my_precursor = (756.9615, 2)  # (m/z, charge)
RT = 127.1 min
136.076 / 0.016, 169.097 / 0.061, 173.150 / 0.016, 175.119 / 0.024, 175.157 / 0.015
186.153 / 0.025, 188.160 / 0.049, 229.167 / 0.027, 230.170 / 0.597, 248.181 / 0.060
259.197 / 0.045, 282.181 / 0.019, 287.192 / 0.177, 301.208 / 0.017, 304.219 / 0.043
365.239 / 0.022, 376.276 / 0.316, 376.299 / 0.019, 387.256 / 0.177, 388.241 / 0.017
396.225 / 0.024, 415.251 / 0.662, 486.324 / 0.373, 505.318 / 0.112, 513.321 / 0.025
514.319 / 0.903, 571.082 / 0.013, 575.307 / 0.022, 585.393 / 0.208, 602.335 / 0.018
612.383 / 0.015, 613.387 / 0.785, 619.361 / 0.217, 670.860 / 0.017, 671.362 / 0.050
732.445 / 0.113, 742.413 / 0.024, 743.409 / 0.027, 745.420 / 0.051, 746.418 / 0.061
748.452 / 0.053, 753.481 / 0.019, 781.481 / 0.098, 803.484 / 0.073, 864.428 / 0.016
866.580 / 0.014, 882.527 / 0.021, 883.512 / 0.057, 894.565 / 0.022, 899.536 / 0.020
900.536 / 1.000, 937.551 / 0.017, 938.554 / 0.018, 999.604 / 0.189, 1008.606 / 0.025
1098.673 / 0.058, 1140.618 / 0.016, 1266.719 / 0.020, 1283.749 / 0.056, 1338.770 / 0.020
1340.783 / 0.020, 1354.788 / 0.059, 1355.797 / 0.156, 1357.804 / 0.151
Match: [TMT6plex]-GQVVPALNEK[TMT6plex] (secure)
Calculated monoisotopic mass: 1511.9077 Da | Precursor error: +0.5 ppm | Matched intensity: 84% | Bond coverage: 9 of 9 | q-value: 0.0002 | Organism: Homo sapiens | Observed mass: 1511.908 Da
Labelled peaks:
136.076 / 0.016 (unassigned), 169.097 / 0.061 (int PA), 173.150 / 0.016 (unassigned), 175.119 / 0.024 (unassigned), 175.157 / 0.015 (unassigned)
186.153 / 0.025 (unassigned), 188.160 / 0.049 (unassigned), 229.167 / 0.027 (unassigned), 230.170 / 0.597 (whole tag), 248.181 / 0.060 (unassigned)
259.197 / 0.045 (a(1)), 282.181 / 0.019 (int PAL), 287.192 / 0.177 (b(1)), 301.208 / 0.017 (unassigned), 304.219 / 0.043 (unassigned)
365.239 / 0.022 (unassigned), 376.276 / 0.316 (y(1)), 376.299 / 0.019 (unassigned), 387.256 / 0.177 (a(2)), 388.241 / 0.017 (unassigned)
396.225 / 0.024 (int PALN), 415.251 / 0.662 (b(2)), 486.324 / 0.373 (a(3)), 505.318 / 0.112 (y(2)), 513.321 / 0.025 (unassigned)
514.319 / 0.903 (b(3)), 571.082 / 0.013 (unassigned), 575.307 / 0.022 (unassigned), 585.393 / 0.208 (a(4)), 602.335 / 0.018 (y(3)-NH3)
612.383 / 0.015 (unassigned), 613.387 / 0.785 (b(4)), 619.361 / 0.217 (y(3)), 670.860 / 0.017 (unassigned), 671.362 / 0.050 (unassigned)
732.445 / 0.113 (y(4)), 742.413 / 0.024 (unassigned), 743.409 / 0.027 (unassigned), 745.420 / 0.051 (unassigned), 746.418 / 0.061 (unassigned)
748.452 / 0.053 (precursor-NH3 2+), 753.481 / 0.019 (a(6)), 781.481 / 0.098 (b(6)), 803.484 / 0.073 (y(5)), 864.428 / 0.016 (unassigned)
866.580 / 0.014 (unassigned), 882.527 / 0.021 (y(6)-H2O), 883.512 / 0.057 (y(6)-NH3), 894.565 / 0.022 (b(7)), 899.536 / 0.020 (unassigned)
900.536 / 1.000 (y(6)), 937.551 / 0.017 (unassigned), 938.554 / 0.018 (unassigned), 999.604 / 0.189 (y(7)), 1008.606 / 0.025 (b(8))
1098.673 / 0.058 (y(8)), 1140.618 / 0.016 (unassigned), 1266.719 / 0.020 (unassigned), 1283.749 / 0.056 (unassigned), 1338.770 / 0.020 (unassigned)
1340.783 / 0.020 (unassigned), 1354.788 / 0.059 (unassigned), 1355.797 / 0.156 (unassigned), 1357.804 / 0.151 (unassigned)

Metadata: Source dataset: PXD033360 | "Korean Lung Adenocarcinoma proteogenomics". Sample source (organism): Homo sapiens. Sample details: material: lung tissue; clinical group: never-smoker lung adenocarcinoma without EGFR or ALK alteration; extract: tryptic peptides, high-pH reversed-phase fraction, global proteome; fraction: 24. Proteolytic enzyme: trypsin. The instrument in this experiment was Q Exactive; ions were fragmented by HCD.